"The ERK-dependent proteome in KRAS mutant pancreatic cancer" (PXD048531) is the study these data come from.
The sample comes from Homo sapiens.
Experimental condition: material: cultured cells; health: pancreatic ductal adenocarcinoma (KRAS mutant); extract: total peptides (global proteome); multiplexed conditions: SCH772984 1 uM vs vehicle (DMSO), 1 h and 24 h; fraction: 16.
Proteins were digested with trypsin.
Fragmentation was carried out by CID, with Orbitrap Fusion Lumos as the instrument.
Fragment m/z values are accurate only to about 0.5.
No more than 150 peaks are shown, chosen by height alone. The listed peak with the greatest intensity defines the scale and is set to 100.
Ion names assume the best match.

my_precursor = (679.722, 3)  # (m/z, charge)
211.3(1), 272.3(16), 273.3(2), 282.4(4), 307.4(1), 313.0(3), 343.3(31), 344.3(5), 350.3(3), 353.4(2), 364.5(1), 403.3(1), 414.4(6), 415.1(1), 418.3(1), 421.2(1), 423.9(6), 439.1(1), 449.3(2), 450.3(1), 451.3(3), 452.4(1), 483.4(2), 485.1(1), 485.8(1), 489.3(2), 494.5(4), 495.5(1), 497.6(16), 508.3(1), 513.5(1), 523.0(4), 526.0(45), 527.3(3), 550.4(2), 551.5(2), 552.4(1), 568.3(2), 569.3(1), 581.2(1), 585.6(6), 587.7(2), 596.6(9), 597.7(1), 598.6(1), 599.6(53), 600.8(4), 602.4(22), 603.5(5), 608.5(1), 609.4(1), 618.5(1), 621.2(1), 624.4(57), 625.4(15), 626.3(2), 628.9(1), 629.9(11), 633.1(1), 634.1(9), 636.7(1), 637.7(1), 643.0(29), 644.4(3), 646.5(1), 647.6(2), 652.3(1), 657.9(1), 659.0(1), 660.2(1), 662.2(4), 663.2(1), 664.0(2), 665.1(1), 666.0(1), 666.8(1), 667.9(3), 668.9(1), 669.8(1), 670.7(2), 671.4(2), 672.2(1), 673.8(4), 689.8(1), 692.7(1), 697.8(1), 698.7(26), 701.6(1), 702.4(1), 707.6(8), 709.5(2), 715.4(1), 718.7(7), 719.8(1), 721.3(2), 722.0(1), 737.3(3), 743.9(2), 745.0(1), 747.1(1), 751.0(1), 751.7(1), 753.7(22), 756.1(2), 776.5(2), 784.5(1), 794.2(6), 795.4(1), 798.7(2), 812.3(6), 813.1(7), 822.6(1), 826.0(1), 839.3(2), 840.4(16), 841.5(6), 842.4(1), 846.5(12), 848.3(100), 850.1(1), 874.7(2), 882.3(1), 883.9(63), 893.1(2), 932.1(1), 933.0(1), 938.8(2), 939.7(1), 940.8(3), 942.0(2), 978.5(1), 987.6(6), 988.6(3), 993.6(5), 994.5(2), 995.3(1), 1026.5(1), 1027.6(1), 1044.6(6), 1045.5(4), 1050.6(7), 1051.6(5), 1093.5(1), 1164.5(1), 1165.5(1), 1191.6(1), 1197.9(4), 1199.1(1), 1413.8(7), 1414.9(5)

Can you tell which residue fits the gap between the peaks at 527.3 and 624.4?
The observed gap, 97.1, agrees with the residue mass of proline (P), 97.1.

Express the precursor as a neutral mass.
2036.144 Da, i.e. (m/z − 1.00728) × 3.

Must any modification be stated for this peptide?
Modified: yes (a TMTpro tag on the N-terminus).

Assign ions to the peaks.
{"272.3": "y2+", "343.3": "y3+", "414.4": "y4+", "494.5": "y9++", "497.6": "b6++", "523.0": "y10++", "526.0": "b7++", "527.3": "y5+", "596.6": "y11++", "599.6": "b8++", "602.4": "b3+", "603.5": "b3+ 13C", "624.4": "y6+", "625.4": "y6+ 13C", "634.1": "b9-H2O++", "643.0": "b9++", "698.7": "b10-H2O++", "756.1": "b11++", "840.4": "y8+", "841.5": "y8+ 13C", "846.5": "b5+", "848.3": "b13++", "883.9": "b14++", "987.6": "y9+", "988.6": "y9+ 13C", "993.6": "b6+", "994.5": "b6+ 13C", "1044.6": "y10+", "1045.5": "y10+ 13C", "1050.6": "b7+", "1051.6": "b7+ 13C", "1197.9": "b8+", "1413.8": "b10+", "1414.9": "b10+ 13C"}

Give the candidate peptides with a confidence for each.
- (tmtpro)-LALPFFGFSEPLAAPR, 0.99

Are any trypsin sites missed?
Missed cleavages: none.